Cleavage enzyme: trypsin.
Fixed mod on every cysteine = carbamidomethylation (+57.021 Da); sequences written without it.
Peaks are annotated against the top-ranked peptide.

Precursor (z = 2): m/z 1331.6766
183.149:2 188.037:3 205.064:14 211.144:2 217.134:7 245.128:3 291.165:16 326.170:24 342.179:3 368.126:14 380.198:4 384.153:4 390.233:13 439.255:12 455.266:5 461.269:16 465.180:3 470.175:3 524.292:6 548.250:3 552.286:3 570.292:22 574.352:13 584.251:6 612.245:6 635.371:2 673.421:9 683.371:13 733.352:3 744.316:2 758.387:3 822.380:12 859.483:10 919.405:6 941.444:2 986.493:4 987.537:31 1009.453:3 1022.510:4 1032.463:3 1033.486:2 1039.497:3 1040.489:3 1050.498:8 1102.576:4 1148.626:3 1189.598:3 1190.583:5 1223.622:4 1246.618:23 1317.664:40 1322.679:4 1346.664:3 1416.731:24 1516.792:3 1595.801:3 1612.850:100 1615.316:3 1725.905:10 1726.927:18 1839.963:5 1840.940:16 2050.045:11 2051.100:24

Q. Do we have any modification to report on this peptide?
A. Yes, record oxidation on M2.

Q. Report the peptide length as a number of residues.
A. It contains 27 residues.

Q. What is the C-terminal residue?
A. K, lysine.

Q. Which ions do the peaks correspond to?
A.
| m/z | ion |
|---|---|
| 291.17 | y3 +GSK |
| 390.23 | y4 +V |
| 461.27 | y5 +A |
| 574.35 | y6 +L |
| 673.42 | y7 +V |
| 859.48 | y9 +GE |
| 987.54 | y11 +GA |
| 1102.58 | y12 +D |
| 1189.60 | y13 +S |
| 1317.66 | y15 +AG |
| 1612.85 | y18 +PVV |
| 1725.91 | y19 +L |
| 1840.94 | y20 +D |
| 2051.10 | y22 +PL |
| 205.06 | b2 +GM[+15.9949] |
| 368.13 | b3 +Y |
| 465.18 | b4 +P |
| 612.25 | b5 +F |
| 822.38 | b7 +PL |
| 1050.50 | b9 +DL |
| 1246.62 | b11 +PV |
| 1416.73 | b13 +VA |
| 1595.80 | y18-NH3 |
| 548.25 | b5-CH4SO |
| 758.39 | b7-CH4SO |
| 919.41 | b8-H2O |
| 986.49 | b9-CH4SO |
| 584.25 | a5 |
| 1322.68 | parent-H2O^2 |
| 183.15 | int(PL-CO) |
| 211.14 | int(PL) |
| 217.13 | int(PF-CO) |
| 245.13 | int(PF) |
| 326.17 | int(PLD) |
| 342.18 | int(PFP) |
| 439.26 | int(PLDL) |
| 455.27 | int(PFPL) |
| 570.29 | int(PFPLD) |
| 635.37 | int(PLDLPV) |
| 683.37 | int(PFPLDL) |

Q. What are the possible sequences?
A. GM[+15.9949]YPFPLDLPVVAGSDGAGEVLAVGSK (secure, 99%)